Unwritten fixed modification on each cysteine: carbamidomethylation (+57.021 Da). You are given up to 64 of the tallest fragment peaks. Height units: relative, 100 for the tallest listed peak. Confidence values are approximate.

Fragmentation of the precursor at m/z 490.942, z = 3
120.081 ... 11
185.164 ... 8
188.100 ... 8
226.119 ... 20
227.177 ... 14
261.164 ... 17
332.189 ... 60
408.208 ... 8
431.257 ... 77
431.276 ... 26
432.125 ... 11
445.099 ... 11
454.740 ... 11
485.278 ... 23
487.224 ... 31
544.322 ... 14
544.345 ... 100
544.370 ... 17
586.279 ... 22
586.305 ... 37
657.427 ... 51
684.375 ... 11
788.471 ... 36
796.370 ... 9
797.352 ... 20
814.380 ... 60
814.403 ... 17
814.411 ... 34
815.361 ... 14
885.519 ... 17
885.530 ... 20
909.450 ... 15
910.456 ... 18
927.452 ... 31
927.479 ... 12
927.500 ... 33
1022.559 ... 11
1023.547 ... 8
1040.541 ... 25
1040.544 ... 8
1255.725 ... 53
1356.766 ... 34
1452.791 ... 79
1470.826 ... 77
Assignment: NTDRVPMILVANK (confidence 99%)
Intensity explained: 56%; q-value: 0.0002; Source protein: V-ral simian leukemia viral oncogene B (Ras GTP binding protein) (D915_002776, A0A4E0RVJ0); Protein positions: 108-120; Species: Fasciola hepatica; Measured neutral mass: 1469.804 Da; Order taken from the database: D3-R4, A11-K13
Identified fragments:
* 544.35 = y5
* 431.26 = y4
* 332.19 = y3
* 814.38 = b7
* 1255.73 = y11
* 657.43 = y6
* 586.31 = b5
* 788.47 = y7
* 1356.77 = y12
* 487.22 = b4
* 797.35 = b7-NH3
* 910.46 = b8-NH3
* 885.52 = y8
* 909.45 = b8-H2O
* 227.18 = internal-IL
* 927.48 = b8
* 1022.56 = b9-H2O
* 796.37 = b7-H2O
* 188.10 = a2
* 1023.55 = b9-NH3
* 1040.54 = b9

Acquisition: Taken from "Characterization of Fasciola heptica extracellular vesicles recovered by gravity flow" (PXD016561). Organism(s): Fasciola hepatica. The study characterises the protein cargo of extracellular vesicles released in vitro by adult Fasciola hepatica and isolated by a gravity flow dialysis method, comparing it with vesicles from differential centrifugation, and tests their immunomodulatory effects on murine dendritic cells. The deposited data are a shotgun proteomics identification of the gravity-flow vesicles. Conditions of this sample: material: extracellular vesicles from excretory-secretory products; time: adult stage, 5 h culture; extract: gravity flow dialysis isolation. The digesting enzyme was trypsin.